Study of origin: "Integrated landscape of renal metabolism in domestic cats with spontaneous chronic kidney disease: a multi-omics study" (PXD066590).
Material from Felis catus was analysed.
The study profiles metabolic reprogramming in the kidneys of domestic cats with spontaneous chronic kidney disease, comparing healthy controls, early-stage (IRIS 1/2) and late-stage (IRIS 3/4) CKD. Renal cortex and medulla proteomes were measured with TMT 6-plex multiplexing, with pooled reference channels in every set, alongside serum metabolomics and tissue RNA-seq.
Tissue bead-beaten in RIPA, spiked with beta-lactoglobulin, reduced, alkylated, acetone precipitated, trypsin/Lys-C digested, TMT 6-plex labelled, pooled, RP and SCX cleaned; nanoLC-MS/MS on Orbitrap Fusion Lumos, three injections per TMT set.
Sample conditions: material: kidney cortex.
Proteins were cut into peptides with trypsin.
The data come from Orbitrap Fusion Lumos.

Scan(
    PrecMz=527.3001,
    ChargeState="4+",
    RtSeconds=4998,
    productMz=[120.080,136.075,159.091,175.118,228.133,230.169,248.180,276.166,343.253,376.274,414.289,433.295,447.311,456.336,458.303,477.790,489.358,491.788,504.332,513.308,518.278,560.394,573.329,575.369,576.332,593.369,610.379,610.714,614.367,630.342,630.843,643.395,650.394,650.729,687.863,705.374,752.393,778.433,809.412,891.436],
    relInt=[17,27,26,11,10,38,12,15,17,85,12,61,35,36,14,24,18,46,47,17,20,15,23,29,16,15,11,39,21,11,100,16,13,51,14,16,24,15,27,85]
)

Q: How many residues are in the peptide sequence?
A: 13 residues in total.

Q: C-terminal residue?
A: Lysine (K)

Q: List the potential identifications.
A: (tmt)-GGTLK(tmt)DDDWGNIK(tmt)
Confidence: confident, 99%

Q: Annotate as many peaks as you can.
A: {"630.84": "b8^2", "376.27": "y1", "230.17": "intact tag", "809.41": "b11^2", "159.09": "imm(W)", "752.39": "b10^2", "573.33": "b7^2", "489.36": "y2", "643.40": "y4-NH3", "458.30": "b5^2"}

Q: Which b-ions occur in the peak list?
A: b5, b7, b8, b10 and b11.